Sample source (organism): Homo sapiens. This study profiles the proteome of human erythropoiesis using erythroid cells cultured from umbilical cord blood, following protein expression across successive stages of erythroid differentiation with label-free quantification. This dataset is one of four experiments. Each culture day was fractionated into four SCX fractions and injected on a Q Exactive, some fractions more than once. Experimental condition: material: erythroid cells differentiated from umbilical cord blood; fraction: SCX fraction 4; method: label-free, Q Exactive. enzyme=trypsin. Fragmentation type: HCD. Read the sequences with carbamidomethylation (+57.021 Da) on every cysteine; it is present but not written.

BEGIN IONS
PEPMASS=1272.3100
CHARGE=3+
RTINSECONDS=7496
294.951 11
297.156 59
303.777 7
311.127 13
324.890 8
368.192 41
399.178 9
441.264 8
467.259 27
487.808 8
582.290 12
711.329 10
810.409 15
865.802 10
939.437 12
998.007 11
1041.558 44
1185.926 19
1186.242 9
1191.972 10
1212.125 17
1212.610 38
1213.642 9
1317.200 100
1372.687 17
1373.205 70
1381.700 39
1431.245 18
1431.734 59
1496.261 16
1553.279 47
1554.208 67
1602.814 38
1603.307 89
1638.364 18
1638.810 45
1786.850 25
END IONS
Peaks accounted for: y17^2 (1041.558); y20^2 +PED (1212.125); y22^2 +PL (1317.200); y23^2 +E (1381.700); y24^2 +V (1431.245); y26^2 +DE (1553.279); y27^2 +V (1602.814); y23-NH3^2 (1373.205); internal PAQ (297.156); internal PAQA (368.192); internal PAQAVD (582.290); y27^2 iso1 (1603.307)
Best match: IEPAQAVDEVEPLPEDYYTRPVNLTEVTTLQQR via the M+1 peak (55%); none of these (45%)
Precursor neutral mass: 3813.908 Da (M+1 peak)